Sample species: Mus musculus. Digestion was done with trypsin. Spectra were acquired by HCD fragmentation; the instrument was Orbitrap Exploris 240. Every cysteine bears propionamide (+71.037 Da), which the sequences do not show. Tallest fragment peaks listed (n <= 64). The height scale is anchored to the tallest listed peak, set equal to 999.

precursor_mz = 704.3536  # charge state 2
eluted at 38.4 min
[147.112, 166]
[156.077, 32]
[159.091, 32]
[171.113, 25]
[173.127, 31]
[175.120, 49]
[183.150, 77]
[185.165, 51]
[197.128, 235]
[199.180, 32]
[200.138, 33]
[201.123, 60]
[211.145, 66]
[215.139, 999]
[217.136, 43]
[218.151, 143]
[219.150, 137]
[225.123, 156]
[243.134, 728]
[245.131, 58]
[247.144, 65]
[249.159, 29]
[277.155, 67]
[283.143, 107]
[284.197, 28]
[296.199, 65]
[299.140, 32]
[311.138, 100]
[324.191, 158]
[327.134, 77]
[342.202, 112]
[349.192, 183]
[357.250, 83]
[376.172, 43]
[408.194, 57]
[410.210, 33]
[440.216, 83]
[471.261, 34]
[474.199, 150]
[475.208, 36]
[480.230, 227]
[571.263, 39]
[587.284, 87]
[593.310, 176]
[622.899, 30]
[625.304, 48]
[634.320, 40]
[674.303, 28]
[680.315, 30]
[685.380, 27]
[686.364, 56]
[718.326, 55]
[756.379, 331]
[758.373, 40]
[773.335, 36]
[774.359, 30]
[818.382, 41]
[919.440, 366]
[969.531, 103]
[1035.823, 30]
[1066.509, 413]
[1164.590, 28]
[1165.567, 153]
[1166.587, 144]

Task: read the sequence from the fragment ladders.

The 2+ precursor at m/z 704.3536 corresponds to a neutral mass of 1406.693 Da.

The y series goes from the C-terminus, and its starting value is water plus a proton (19.018):
y1 147.112: +128.094 = K
y2 218.151: +71.039 = A
y3 349.192: +131.041 = M
y4 480.230: +131.038 = M
y5 593.310: +113.080 = L/I
y6 756.379: +163.069 = Y
y7 919.440: +163.061 = Y
y8 1066.509: +147.069 = F
y9 1165.567: +99.058 = V
Between the last y ion and the whole peptide (MH+): 242.13 = possibly E + L/I, or K + N

b series read N-terminus first; origin at a proton (1.007):
b2 243.134: +242.127 = possibly E + L/I, or K + N
b3 342.202: +99.068 = V

Putting the steps together: [242.127 Da]VFYYLMMAK. This is not a full sequence. L stands for leucine or isoleucine, which have the same mass.

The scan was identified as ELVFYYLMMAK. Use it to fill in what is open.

- EL: calculated 242.127, observed 242.127
Whole peptide: calculated 1406.698 Da, measured 1406.693.

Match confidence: 99%
Fragment ions:
* 147.112 = y1
* 200.138 = y2-H2O
* 201.123 = y2-NH3
* 215.139 = a2
* 217.136 = int(LM-CO)
* 218.151 = y2
* 219.150 = int(VF-CO)
* 225.123 = b2-H2O
* 243.134 = b2
* 245.131 = int(LM)
* 247.144 = int(VF)
* 249.159 = int(YL-CO)
* 277.155 = int(YL)
* 283.143 = int(FY-CO)
* 299.140 = int(YY-CO)
* 311.138 = int(FY)
* 324.191 = b3-H2O
* 327.134 = int(YY)
* 342.202 = b3
* 349.192 = y3
* 376.172 = int(LMM)
* 408.194 = int(YLM)
* 410.210 = int(VFY)
* 440.216 = int(YYL)
* 471.261 = b4-H2O
* 474.199 = int(FYY)
* 480.230 = y4
* 587.284 = int(FYYL)
* 593.310 = y5
* 634.320 = b5-H2O
* 756.379 = y6
* 919.440 = y7
* 1066.509 = y8
* 1165.567 = y9